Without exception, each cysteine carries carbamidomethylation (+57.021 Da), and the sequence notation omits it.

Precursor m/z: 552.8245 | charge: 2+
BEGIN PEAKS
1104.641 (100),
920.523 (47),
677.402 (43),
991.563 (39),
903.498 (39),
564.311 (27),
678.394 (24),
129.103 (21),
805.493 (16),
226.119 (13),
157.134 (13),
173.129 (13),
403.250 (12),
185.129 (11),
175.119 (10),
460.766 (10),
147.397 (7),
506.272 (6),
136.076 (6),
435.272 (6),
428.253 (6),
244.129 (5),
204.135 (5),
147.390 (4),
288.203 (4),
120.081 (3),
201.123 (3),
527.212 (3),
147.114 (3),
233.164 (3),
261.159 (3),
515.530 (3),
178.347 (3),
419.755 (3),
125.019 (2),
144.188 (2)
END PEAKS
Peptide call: LADKLEFIR
Chance of being right: 99%
Modified residues: none; Chemical formula: C51H85N13O14; Intensity explained: 76%; Bonds covered: 8 of 8; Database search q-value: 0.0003; Observed mass: 1103.634 Da; Residues the ladder does not order: none
Annotated peaks:
  120.081 Imm-F
  157.134 a2
  175.119 y1
  185.129 b2
  233.164 internal FI-CO
  244.129 internal DK
  261.159 internal FI
  288.203 y2
  403.250 y6(2+)
  428.253 b4
  435.272 y3
  460.766 y7(2+)
  564.311 y4
  677.402 y5
  805.493 y6
  903.498 y7-NH3
  920.523 y7
  991.563 y8
  1104.641 precursor

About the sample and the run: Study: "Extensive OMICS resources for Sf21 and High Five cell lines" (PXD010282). The study's record names Spodoptera frugiperda and Trichoplusia ni. Sample conditions: strain: High Five; material: cells; extract: tryptic peptides, high pH reversed-phase prefractionated; method: MaxQuant Andromeda peak list, HCD FTMS. Proteolytic enzyme: trypsin. These are deconvoluted peaks, so an ion of higher charge, the precursor included, can appear at its 1+ m/z.